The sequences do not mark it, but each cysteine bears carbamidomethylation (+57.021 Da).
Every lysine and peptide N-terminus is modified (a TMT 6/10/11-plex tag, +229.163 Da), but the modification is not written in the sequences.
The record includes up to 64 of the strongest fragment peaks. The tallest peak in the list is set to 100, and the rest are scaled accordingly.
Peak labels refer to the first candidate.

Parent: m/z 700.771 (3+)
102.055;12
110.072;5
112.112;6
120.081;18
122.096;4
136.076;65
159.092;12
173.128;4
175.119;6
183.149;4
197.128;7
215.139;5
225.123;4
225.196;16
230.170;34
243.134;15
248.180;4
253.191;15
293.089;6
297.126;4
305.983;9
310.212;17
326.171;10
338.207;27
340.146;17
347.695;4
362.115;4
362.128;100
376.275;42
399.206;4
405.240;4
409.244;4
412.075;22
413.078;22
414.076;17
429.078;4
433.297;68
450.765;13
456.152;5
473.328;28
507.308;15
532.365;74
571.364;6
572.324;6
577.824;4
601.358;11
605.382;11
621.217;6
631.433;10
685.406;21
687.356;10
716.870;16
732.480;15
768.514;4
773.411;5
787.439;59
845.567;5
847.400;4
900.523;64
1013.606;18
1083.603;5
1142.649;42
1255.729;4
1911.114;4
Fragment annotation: 102.06 -> immonium E | 230.17 -> intact tag | 376.28 -> y1+ | 433.30 -> y2+ | 532.37 -> y3+ | 571.36 -> b3+ | 631.43 -> y4+ | 732.48 -> y5+ | 787.44 -> b5+ | 845.57 -> y6+ | 900.52 -> b6+ | 1013.61 -> b7+ | 1142.65 -> b8+ | 1255.73 -> b9+
Interpretation: LVESELLEILTVVGK
Reliability: 0.99
Elemental formula: C91[13C]8H172N18[15N]2O28 | Share of listed intensity explained: 42% | Backbone bonds with an ion: 11 of 14 | Neutral mass: 2099.291 Da | Stretches of unproven order: L1-E3, S4-E5

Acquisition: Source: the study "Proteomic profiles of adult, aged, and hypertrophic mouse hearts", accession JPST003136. Source species: Mus musculus. The study examines how protein isoform usage in the mouse heart changes with age and with isoproterenol-induced pathological hypertrophy, compared with the fetal gene program. Adult and aged mice of both sexes received saline or isoproterenol by osmotic pump for 7 or 14 days. Left ventricle proteomes were multiplexed with TMT 10-plex. Experimental condition: strain: C57BL/6J; material: heart left ventricle. The protease here was trypsin. For these measurements the instrument was Q Exactive and fragmentation was done by HCD.